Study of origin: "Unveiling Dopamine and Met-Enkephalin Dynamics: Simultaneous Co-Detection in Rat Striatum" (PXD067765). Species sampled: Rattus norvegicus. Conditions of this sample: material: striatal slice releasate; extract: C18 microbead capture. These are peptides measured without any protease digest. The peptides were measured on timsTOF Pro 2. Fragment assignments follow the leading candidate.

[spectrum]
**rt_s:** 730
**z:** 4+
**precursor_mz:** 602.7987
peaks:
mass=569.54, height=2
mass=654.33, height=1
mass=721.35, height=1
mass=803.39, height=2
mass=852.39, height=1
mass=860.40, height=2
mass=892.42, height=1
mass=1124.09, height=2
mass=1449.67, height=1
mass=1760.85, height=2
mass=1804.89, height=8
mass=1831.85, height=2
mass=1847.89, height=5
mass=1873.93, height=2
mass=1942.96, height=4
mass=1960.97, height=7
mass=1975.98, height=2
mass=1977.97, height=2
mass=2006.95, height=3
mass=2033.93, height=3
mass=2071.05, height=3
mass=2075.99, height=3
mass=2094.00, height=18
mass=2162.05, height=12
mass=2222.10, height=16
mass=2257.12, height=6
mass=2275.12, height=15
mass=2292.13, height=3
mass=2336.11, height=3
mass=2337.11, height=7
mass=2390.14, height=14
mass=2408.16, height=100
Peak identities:
mz,ion
2006.95,y17
2094.00,y18
2222.10,y19
2337.11,y20
1449.67,b13
803.39,b14++
1804.89,b16
2033.93,b18
2162.05,b19
721.35,b19+++
2275.12,b20
2075.99,y18-H2O
2257.12,b20-H2O
2408.16,p
Top hit: ADKSGLSREFDQDRKANDKLD (secure)
Mods: none
Chemical formula: C99H162N32O38
Matched intensity: 77%
Bonds covered: 10 of 20
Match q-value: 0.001